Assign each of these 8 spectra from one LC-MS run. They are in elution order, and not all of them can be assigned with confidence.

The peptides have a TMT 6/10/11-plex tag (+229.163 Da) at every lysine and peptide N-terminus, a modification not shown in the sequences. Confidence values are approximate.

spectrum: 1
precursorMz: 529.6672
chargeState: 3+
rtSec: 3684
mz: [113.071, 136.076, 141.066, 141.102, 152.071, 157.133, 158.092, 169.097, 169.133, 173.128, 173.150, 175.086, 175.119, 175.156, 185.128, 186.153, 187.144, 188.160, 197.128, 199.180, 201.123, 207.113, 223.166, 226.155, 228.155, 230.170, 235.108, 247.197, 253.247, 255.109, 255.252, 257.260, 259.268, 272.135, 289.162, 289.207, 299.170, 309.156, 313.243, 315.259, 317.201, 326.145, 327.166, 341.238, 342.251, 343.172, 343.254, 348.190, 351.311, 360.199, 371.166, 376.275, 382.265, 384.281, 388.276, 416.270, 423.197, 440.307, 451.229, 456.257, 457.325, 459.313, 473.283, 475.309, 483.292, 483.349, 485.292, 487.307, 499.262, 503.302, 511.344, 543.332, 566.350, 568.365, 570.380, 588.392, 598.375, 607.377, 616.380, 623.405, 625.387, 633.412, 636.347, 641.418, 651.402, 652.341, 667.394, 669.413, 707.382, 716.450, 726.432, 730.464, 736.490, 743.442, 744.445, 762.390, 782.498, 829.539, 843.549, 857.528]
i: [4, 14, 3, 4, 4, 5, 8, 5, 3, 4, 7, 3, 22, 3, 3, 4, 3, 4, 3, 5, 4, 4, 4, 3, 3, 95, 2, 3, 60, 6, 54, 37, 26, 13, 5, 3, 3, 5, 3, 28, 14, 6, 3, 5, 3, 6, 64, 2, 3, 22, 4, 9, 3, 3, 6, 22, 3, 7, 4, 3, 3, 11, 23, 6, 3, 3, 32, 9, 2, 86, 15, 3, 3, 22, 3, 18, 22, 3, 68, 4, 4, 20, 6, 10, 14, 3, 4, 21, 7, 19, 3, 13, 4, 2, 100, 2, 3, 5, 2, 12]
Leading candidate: SVSLQLISAT[Dehydrated]K
Assignment confidence: fair
Runners-up: SVSLQLIS[Dehydrated]ATK (speculative)
Annotated peaks, assuming the first:
230.170: intact tag
289.207: a1
317.201: b1
376.275: y1
388.276: a2
416.270: b2
459.313: y2
475.309: a3
485.292: b3-H2O
503.302: b3
598.375: b4-H2O
716.450: a5
726.432: b5-H2O
730.464: y5
744.445: b5
829.539: a6
843.549: y6
857.528: b6

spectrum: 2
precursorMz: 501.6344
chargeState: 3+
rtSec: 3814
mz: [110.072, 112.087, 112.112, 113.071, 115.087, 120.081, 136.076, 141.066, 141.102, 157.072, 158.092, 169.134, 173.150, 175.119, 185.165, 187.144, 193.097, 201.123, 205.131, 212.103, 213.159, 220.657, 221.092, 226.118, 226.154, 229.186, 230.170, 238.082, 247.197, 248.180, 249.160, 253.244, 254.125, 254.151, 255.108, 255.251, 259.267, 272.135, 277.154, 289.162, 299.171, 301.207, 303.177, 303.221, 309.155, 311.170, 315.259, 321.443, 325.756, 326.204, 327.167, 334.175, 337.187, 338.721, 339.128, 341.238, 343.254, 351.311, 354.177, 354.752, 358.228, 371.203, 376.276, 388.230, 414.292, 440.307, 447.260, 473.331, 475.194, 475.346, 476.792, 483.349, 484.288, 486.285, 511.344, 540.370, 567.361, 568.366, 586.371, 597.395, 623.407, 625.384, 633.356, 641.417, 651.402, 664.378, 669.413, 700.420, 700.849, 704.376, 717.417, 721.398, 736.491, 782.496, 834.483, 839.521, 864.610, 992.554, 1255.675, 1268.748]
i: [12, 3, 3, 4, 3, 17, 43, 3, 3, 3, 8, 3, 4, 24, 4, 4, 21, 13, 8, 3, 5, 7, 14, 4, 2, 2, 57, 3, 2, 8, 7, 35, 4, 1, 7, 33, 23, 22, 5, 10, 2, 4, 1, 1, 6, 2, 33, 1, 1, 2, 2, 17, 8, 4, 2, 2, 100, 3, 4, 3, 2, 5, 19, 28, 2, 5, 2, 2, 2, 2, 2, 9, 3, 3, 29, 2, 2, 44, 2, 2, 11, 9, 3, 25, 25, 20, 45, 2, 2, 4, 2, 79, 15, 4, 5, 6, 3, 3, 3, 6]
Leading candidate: LPAGTIGYLVNR
Assignment confidence: fair
Annotated peaks:
112.087: imm(R-NH3)
136.076: imm(Y)
158.092: y1-NH3
175.119: y1
185.165: internal LV-CO
193.097: internal GY-CO
213.159: internal LV
221.092: internal GY
226.118: internal PAG
230.170: intact tag
249.160: internal YL-CO
272.135: y2-NH3
277.154: internal YL
289.162: y2
315.259: a1
327.167: internal PAGT
334.175: internal IGY
343.254: b1
371.203: y3-NH3
388.230: y3
440.307: b2
447.260: internal IGYL
483.349: a3
484.288: y4-NH3
511.344: b3
540.370: a4
568.366: b4
641.417: a5
651.402: b5-H2O
664.378: y5
669.413: b5
704.376: y6-NH3
721.398: y6
782.496: b6
834.483: y7
839.521: b7
992.554: y9

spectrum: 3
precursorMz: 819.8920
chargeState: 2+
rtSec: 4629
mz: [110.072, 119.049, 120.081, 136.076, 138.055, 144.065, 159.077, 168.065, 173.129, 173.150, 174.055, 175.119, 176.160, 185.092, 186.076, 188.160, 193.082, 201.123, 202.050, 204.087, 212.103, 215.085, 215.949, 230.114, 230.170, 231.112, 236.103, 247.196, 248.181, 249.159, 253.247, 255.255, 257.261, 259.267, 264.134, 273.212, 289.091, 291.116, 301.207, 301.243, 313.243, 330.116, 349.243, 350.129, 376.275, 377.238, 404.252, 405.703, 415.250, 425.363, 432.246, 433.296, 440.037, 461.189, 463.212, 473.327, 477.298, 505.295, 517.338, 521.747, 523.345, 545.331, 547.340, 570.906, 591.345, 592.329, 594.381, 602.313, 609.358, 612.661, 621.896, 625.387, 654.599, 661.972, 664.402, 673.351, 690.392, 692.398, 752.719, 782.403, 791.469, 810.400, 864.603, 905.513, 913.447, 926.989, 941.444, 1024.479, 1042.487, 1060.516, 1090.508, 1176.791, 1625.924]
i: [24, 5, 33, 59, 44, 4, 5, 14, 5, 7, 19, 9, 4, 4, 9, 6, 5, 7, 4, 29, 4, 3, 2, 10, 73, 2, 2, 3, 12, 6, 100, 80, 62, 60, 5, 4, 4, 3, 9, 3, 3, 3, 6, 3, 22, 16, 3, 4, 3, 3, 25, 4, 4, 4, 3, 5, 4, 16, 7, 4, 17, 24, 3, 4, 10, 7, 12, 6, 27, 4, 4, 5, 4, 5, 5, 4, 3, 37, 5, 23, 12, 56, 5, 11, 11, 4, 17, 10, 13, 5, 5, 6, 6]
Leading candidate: FQSW[Dioxidation]MTQYLSS
Assignment confidence: fair
Annotated peaks:
120.081: imm(F)
136.076: imm(Y)
193.082: y2
230.170: intact tag
349.243: a1
377.238: b1
477.298: a2
505.295: b2
592.329: b3
782.403: a4
810.400: b4
913.447: a5
941.444: b5
1024.479: b6-H2O
1042.487: b6

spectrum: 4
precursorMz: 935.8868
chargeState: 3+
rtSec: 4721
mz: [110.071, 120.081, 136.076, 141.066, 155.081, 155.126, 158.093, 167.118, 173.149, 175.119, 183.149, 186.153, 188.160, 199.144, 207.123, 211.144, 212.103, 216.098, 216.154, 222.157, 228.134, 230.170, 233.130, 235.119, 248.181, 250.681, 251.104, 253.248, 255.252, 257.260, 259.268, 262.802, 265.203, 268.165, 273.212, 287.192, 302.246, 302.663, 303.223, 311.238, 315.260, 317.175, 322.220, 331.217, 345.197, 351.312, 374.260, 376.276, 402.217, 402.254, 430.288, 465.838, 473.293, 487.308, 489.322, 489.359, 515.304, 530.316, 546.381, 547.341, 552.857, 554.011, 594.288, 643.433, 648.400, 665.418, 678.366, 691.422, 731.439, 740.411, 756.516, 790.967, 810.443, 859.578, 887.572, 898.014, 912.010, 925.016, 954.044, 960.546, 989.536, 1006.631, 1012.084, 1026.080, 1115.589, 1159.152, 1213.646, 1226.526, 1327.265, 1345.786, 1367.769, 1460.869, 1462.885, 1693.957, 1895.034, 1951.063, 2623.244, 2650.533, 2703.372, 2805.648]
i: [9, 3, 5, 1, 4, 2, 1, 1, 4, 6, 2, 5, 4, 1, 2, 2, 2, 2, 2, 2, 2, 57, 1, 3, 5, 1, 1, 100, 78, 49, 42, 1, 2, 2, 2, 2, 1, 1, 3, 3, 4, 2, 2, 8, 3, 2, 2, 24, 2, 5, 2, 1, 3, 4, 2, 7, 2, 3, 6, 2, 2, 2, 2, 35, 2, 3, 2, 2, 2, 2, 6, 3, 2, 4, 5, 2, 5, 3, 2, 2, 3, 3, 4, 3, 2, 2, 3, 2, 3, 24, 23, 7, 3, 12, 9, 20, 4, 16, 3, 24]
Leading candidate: TAAGKPFVDVLNEAGVLPGIK with a sodium ion in place of a proton (+21.982 Da); the site is not settled
Assignment confidence: good
Annotated peaks:
120.081: imm(F)
228.134: internal AGV
230.170: intact tag
268.165: internal LPG
303.223: a1
322.220: y4++
331.217: b1
374.260: a2
376.276: y1
402.254: b2
473.293: b3
489.359: y2
530.316: b4
546.381: y3
643.433: y4
756.516: y5
859.578: a5
887.572: b5
912.010: b13++
1159.152: b19++
1367.769: b9
1693.957: b12
1951.063: b15
2805.648: parent

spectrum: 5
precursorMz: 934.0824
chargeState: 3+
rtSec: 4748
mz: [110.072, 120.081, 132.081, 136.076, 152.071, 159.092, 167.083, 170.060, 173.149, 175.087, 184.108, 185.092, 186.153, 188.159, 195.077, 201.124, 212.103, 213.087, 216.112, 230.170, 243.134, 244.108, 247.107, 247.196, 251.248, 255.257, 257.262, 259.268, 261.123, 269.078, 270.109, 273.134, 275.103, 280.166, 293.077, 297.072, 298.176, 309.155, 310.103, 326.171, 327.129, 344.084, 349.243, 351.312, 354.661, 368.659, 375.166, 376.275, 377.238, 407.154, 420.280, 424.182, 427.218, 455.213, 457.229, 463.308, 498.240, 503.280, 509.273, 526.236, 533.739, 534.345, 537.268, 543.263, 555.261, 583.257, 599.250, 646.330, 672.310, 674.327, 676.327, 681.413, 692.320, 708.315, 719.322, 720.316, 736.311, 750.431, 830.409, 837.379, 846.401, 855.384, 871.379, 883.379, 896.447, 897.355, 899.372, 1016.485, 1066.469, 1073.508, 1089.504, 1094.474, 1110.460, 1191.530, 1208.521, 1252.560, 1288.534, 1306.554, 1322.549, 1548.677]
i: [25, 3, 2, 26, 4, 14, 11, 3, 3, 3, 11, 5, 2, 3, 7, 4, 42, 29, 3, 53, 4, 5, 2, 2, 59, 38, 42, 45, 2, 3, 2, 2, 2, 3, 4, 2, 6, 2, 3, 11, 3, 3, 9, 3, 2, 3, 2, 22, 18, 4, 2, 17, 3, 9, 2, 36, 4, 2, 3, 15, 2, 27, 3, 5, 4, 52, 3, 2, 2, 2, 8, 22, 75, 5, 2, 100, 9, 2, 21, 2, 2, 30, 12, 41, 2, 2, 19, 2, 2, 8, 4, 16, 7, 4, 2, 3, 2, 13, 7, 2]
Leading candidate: unidentified

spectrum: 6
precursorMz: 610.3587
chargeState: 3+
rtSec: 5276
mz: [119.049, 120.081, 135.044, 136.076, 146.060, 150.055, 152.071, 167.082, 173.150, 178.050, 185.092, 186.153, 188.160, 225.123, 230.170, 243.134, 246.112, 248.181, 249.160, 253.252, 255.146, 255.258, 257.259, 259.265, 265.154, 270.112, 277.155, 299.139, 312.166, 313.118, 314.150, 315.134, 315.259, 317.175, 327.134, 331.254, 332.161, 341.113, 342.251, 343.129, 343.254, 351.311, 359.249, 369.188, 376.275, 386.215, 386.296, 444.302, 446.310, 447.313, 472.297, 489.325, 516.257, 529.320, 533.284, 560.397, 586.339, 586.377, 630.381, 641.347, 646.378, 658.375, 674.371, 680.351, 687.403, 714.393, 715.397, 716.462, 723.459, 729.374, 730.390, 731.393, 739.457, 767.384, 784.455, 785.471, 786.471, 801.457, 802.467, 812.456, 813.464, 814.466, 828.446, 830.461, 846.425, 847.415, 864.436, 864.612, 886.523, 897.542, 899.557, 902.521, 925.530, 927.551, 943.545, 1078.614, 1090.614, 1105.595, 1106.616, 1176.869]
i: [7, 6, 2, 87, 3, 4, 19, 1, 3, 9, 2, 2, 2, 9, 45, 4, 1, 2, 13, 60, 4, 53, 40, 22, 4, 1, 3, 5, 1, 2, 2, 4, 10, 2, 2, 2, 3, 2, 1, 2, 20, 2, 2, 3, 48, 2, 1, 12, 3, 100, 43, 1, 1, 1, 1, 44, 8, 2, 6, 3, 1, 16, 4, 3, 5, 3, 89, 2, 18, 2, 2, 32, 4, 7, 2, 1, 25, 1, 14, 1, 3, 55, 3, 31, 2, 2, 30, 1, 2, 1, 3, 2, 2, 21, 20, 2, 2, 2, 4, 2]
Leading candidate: LEW[Oxidation]GVLYYIAK
Assignment confidence: tentative
Annotated peaks:
136.076: imm(Y)
230.170: intact tag
249.160: internal LY-CO
277.155: internal LY
299.139: internal YY-CO
315.259: a1
327.134: internal YY
343.254: b1
359.249: y1-NH3
376.275: y1
444.302: a2
447.313: y2
472.297: b2
560.397: y3
646.378: a3
674.371: b3
723.459: y4
731.393: b4
802.467: a5
812.456: b5-H2O
830.461: b5
886.523: y5
925.530: b6-H2O
943.545: b6
1078.614: a7
1106.616: b7

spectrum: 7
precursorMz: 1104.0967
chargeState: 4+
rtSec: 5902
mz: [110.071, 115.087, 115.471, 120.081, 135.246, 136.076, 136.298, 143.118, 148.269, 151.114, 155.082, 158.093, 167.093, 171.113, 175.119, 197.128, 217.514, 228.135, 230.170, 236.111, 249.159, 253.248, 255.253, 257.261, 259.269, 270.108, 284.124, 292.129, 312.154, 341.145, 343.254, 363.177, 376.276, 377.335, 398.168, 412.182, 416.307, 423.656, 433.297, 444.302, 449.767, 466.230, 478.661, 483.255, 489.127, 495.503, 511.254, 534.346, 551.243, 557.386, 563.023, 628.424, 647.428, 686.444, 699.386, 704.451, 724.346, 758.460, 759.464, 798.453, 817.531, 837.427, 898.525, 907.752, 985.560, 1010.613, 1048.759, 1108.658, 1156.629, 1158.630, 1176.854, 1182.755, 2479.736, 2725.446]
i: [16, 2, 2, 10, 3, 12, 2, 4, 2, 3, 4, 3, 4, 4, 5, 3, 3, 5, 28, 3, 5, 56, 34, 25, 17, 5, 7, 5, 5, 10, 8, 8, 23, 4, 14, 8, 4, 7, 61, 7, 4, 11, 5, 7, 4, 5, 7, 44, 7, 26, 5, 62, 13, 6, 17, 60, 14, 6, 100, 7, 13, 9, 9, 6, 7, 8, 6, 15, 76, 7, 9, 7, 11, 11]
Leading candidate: TLLAMPENGIGLFPDVGFAHIAAQTPGEGAVGAYLGLTGK selected as M+1
Assignment confidence: fair
Runners-up: TLLAMPENGIGLFPDVGFAHIAAQ[Deamidated]TPGEGAVGAYLGLTGK (speculative); TLLAMPEN[Deamidated]GIGLFPDVGFAHIAAQTPGEGAVGAYLGLTGK (speculative)
Annotated peaks, assuming the first:
110.071: imm(H)
120.081: imm(F)
136.076: imm(Y)
143.118: internal GI-CO
155.082: internal PG
171.113: internal GI
228.135: internal GIG
230.170: intact tag
284.124: internal PGE
292.129: internal GAY
312.154: internal PDV
341.145: internal PEN
376.276: y1
398.168: internal PENG
412.182: internal PGEGA
416.307: a2
433.297: y2
444.302: b2
511.254: internal PENGI
534.346: y3
557.386: b3
628.424: b4
647.428: y4
686.444: y5-H2O
704.451: y5
759.464: b5
817.531: y6
985.560: b7
1108.658: y9
1156.629: b9

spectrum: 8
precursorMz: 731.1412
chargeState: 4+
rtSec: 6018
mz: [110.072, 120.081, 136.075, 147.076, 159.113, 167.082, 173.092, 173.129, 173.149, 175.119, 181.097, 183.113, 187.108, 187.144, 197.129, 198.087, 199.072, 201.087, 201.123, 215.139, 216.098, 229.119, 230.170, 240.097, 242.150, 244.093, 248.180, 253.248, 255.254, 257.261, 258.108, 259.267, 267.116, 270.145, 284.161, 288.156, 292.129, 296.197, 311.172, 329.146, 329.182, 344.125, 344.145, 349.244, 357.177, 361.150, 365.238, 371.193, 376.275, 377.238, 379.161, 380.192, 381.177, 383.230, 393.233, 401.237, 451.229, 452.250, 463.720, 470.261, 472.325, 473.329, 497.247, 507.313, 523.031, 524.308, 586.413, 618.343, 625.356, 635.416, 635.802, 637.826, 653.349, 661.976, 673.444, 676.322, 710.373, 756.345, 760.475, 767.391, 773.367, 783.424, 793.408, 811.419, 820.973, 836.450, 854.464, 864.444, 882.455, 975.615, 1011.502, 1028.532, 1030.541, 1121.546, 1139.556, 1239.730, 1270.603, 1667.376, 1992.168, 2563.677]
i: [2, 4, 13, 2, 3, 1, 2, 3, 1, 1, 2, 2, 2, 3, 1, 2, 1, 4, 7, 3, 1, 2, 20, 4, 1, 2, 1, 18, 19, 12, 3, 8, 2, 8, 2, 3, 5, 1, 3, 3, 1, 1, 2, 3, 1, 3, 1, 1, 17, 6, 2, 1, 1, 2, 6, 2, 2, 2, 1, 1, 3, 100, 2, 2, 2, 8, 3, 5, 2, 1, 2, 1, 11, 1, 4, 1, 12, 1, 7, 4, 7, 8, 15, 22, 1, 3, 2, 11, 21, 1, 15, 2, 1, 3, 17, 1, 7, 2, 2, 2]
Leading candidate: FFEGTAEQMYQSLSVTLSSLPK
Assignment confidence: firm
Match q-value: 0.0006
Residues the ladder does not order: Y10-L17
Annotated peaks:
120.081: imm(F)
136.075: imm(Y)
159.113: internal SV-CO
173.092: internal TA
173.129: internal SL-CO
183.113: internal SL-H2O
187.108: internal SV
187.144: internal TL-CO
197.129: internal TL-H2O
198.087: internal QS-H2O
201.087: internal AE
201.123: internal SL
215.139: internal TL
216.098: internal QS
230.170: intact tag
240.097: internal EQ-H2O
258.108: internal EQ
270.145: internal SLS-H2O
288.156: internal SLS
292.129: internal YQ
311.172: internal QSL-H2O
329.146: internal AEQ
329.182: internal QSL
349.244: a1
361.150: internal YQS-H2O
376.275: y1
377.238: b1
379.161: internal YQS
401.237: internal LSVT
473.329: y2
524.308: b2
586.413: y3
625.356: a3
653.349: b3
673.444: y4
710.373: b4
760.475: y5
783.424: a5
793.408: b5-H2O
811.419: b5
854.464: a6
864.444: b6-H2O
882.455: b6
1011.502: b7
1121.546: b8-H2O
1139.556: b8
1270.603: b9

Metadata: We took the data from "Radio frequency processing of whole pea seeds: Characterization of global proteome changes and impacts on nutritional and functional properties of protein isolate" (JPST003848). Organism: Lathyrus oleraceus subsp. oleraceus. Conditions of this sample: material: seed protein isolate. Proteins were digested with trypsin. Acquisition instrument: Q Exactive.